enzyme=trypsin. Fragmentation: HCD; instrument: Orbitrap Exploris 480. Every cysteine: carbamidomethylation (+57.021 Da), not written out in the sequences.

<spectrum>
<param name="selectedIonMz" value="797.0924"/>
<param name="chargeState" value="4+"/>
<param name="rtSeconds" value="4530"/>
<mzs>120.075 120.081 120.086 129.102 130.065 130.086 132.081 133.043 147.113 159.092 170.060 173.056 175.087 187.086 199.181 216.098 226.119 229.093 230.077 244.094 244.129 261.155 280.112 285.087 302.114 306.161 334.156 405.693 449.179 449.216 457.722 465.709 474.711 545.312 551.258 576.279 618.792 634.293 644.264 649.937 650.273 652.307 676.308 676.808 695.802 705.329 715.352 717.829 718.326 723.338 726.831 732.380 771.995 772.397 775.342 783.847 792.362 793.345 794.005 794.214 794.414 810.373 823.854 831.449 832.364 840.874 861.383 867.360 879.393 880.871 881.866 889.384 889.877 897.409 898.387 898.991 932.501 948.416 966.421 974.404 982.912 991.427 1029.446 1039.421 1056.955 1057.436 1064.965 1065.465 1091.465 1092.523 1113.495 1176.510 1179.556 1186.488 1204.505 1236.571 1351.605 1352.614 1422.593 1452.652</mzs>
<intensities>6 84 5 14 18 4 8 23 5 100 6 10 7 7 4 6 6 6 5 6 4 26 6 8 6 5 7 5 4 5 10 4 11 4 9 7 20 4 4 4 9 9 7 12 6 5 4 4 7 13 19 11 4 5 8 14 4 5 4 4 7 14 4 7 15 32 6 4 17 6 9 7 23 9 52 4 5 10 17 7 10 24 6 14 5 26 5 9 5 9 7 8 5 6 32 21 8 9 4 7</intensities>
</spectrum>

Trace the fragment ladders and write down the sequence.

The precursor at m/z 797.0924 with charge 4+ has a neutral mass of 3184.340 Da.

y ladder as read from the C-terminus, with water plus a proton (19.018) as the base:
y1 147.113: +128.095 = K
y2 261.155: +114.042 = N
y4 576.279: +315.124 = a gap that could be E + W
y5 732.380: +156.101 = R
y6 831.449: +99.069 = V
y7 932.501: +101.052 = T
y8 1092.523: +160.022 = C(+57.02)
y9 1179.556: +87.033 = S
y10 1236.571: +57.015 = G
y11 1351.605: +115.034 = D
y12 1452.652: +101.047 = T
Interval from the last y ion to the full peptide (MH+): 1732.70 = an unresolved gap

Starting from a proton (1.007), the b series reads from the N-terminus:
b2 173.056: +172.049 = a gap that could be D + G
b3 244.094: +71.038 = A
b ion 551.258: +307.164 = an unresolved gap
b ion 652.307: +101.049 = T
b ion 723.338: +71.031 = A
b ion 810.373: +87.035 = S
b ion 897.409: +87.036 = S
b ion 1057.436: +160.027 = C(+57.02)
b ion 1204.505: +147.069 = F

Across the two ladders, b 1204.505 to the complement of y 1452.652: 529.20 = an unresolved gap

Putting the steps together: [172.049 Da]A[307.164 Da]TASSCF[529.20 Da]TDGSCTVR[315.124 Da]NK. This is not a full sequence.

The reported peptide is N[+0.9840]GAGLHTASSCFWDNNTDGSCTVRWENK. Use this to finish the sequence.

172.049 = N[+0.9840]G (calculated 172.048)
307.164 = GLH (calculated 307.164)
529.20 = WDNN (calculated 529.192)
315.124 = WE (calculated 315.122)
Calculated mass 3184.336 Da; observed 3184.340 Da.

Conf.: 0.99
Annotation: 159.092 imm(W), 120.081 imm(F), 898.387 y15^2+, 840.874 y14^2+, 1204.505 b12, 1057.436 b11, 261.155 y2, 991.427 y16^2+, 133.043 imm(C(cam)), 889.877 y15-NH3^2+, 1236.571 y10, 618.792 y10^2+, 726.831 y12^2+, 879.393 b10-H2O, 832.364 y14-NH3^2+, 1039.421 b11-H2O, 783.847 y13^2+, 129.102 y1-H2O, 810.373 b9, 723.338 b8, 676.808 y11^2+ iso1, 732.380 y5, 982.912 y16-NH3^2+, 173.056 b2, 897.409 b10, 652.307 b7, 1065.465 y17^2+ iso1, 1352.614 y11 iso1, 551.258 b6, 1092.523 y8, 775.342 y13-NH3^2+, 1351.605 y11, 1176.510 a12, 576.279 y4, 676.308 y11^2+, 1452.652 y12, 889.384 y15-H2O^2+, 187.086 y3-NH3^2+, 334.156 internal-FW, 718.326 y12-NH3^2+, 831.449 y6, 244.094 b3, 216.098 a3, 1029.446 a11, 229.093 internal-NN, 695.802 b13^2+, 302.114 internal-WD, 1186.488 b12-H2O, 147.113 y1, 306.161 internal-FW-CO, 932.501 y7, 405.693 b9^2+, 1179.556 y9, 705.329 b8-H2O, 793.345 b9-NH3, 1064.965 y17^2+, 230.077 internal-DN, 449.179 internal-FWD, 130.086 y1-NH3, 634.293 b7-H2O, 792.362 b9-H2O, 244.129 y2-NH3, 717.829 y12-H2O^2+, 715.352 y5-NH3, 867.360 b16^2+